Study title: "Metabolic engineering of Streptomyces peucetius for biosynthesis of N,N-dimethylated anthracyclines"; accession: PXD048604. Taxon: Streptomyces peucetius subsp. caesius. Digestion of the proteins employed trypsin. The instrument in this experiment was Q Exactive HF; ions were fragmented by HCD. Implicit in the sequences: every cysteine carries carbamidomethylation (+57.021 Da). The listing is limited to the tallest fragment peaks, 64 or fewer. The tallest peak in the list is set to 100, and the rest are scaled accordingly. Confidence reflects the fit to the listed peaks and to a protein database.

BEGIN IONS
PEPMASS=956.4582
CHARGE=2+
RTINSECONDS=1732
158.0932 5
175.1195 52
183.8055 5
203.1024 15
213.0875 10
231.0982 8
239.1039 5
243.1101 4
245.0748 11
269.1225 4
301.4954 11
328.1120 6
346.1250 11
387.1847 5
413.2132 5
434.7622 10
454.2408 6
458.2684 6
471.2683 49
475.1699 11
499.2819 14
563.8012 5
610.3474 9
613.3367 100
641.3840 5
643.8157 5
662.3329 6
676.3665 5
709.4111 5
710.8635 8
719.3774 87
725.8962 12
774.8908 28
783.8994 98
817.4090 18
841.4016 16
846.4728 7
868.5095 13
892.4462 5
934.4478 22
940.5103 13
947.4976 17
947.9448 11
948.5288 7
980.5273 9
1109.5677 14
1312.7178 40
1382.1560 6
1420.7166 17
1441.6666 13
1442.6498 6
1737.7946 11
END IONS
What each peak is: 175.1195 [y1], 471.2683 [y4], 868.5095 [y8], 434.7622 [y8²⁺], 499.2819 [y9²⁺], 563.8012 [y10²⁺], 613.3367 [y11²⁺], 719.3774 [y13²⁺], 783.8994 [y14²⁺], 231.0982 [b2], 346.1250 [b3], 475.1699 [b4], 1737.7946 [b16], 158.0932 [y1-NH3], 454.2408 [y4-NH3], 610.3474 [y5-NH3], 709.4111 [y6-NH3], 980.5273 [y9-NH3], 1109.5677 [y10-NH3], 662.3329 [y12-NH3²⁺], 1420.7166 [y13-NH3], 710.8635 [y13-NH3²⁺], 774.8908 [y14-H2O²⁺], 213.0875 [b2-H2O], 328.1120 [b3-H2O], 203.1024 [a2], 947.9448 [p-NH3²⁺]
Interpretation: TEDEPDVEEAAVRPAQR
ID confidence: almost certain
Also possible: -
PTMs: none
Formula: C78H126N24O32
Matched intensity: 71%
Cleavages seen: 9 of 16
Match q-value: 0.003
Measured neutral mass: 1910.902 Da